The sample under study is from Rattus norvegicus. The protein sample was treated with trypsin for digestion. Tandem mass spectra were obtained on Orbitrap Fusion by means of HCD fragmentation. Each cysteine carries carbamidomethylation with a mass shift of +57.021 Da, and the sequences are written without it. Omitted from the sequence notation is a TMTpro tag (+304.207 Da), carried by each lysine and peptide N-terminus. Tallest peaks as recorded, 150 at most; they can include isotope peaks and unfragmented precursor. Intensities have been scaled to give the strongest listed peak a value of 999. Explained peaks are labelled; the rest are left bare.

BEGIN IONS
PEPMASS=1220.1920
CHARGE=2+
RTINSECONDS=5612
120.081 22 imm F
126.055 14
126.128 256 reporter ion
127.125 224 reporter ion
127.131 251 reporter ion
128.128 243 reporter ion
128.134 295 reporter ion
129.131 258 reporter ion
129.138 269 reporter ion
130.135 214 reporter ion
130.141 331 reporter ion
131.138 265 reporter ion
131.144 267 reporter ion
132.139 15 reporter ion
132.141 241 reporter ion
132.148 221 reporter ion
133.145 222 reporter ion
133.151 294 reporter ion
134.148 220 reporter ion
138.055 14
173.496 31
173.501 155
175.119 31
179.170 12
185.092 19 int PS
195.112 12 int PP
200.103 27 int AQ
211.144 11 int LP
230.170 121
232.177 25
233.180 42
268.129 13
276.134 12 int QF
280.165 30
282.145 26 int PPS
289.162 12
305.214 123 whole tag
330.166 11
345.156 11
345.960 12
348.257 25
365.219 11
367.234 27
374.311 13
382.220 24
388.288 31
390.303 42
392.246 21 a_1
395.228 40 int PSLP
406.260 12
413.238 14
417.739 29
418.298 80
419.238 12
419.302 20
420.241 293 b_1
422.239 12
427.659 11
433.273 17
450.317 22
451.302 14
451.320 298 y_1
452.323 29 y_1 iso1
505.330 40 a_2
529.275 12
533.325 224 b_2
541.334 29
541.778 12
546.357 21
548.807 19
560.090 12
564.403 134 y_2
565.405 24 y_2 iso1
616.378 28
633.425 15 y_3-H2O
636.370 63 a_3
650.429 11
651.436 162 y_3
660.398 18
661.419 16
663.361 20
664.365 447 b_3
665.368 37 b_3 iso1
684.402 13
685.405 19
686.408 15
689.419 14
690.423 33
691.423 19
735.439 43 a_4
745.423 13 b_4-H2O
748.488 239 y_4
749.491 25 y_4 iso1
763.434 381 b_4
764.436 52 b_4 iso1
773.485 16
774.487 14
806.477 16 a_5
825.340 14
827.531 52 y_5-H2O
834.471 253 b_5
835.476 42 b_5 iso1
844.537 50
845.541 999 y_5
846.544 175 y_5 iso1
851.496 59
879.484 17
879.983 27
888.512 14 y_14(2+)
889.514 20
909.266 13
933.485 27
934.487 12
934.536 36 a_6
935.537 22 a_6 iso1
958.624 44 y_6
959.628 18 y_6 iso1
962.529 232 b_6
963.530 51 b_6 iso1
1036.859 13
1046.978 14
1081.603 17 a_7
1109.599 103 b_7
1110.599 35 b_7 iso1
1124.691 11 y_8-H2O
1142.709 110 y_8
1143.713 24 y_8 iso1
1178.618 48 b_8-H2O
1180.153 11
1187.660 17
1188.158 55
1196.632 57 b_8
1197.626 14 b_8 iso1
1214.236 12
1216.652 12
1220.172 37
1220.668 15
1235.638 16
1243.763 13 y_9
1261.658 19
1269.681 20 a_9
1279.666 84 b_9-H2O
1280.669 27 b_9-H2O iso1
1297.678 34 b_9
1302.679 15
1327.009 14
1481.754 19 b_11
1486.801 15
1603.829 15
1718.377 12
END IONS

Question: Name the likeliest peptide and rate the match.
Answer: DLMVAQFSTPSLPPSLK (0.99)

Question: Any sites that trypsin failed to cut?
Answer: Count: 0.

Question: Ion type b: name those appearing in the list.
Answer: b1, b2, b3, b4, b5, b6, b7, b8, b9 and b11.

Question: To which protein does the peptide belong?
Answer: Acylamino-acid-releasing enzyme (Apeh, P13676), residues 418 to 434.

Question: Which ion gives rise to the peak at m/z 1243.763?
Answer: Ion: y_9. m/z: 1243.763. Corresponds to the last 9 residues (TPSLPPSLK), charge 1+.